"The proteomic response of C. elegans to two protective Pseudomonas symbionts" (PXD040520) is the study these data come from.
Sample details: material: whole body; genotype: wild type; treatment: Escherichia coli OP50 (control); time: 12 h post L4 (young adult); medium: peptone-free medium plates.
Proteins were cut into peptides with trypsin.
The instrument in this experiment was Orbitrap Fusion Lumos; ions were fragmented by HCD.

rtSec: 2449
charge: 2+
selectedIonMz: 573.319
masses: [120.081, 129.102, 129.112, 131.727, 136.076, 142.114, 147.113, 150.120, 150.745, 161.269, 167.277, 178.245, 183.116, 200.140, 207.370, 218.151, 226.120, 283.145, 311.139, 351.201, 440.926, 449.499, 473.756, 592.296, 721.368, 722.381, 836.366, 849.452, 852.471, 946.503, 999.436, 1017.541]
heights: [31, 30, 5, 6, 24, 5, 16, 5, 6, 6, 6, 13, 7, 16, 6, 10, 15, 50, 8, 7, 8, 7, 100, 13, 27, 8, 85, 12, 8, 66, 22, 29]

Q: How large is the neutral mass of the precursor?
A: 1144.623 Da, calculated as (m/z − 1.00728) × 2.

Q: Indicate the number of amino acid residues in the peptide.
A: A total of 11 residues.

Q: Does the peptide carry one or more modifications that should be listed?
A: No, none to report.

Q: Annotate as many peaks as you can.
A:
| m/z | ion |
|---|---|
| 147.113 | y(1) |
| 351.201 | y(3) |
| 849.452 | y(8) |
| 946.503 | y(9) |
| 473.756 | y(9)++ |
| 1017.541 | y(10) |
| 200.140 | b(2) |
| 852.471 | b(9) |
| 129.102 | y(1)-H2O |
| 183.116 | b(2)-NH3 |
| 226.120 | internal PQ |
| 120.081 | imm(F) |

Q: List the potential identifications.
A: KAPQEGAIGFK
Chance of being right: 99%
Alternative assignments: none found

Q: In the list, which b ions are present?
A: b2 and b9.

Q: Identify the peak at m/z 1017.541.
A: m/z: 1017.541 | Ion: y(10) | Description: the last 10 residues (APQEGAIGFK), charge 1+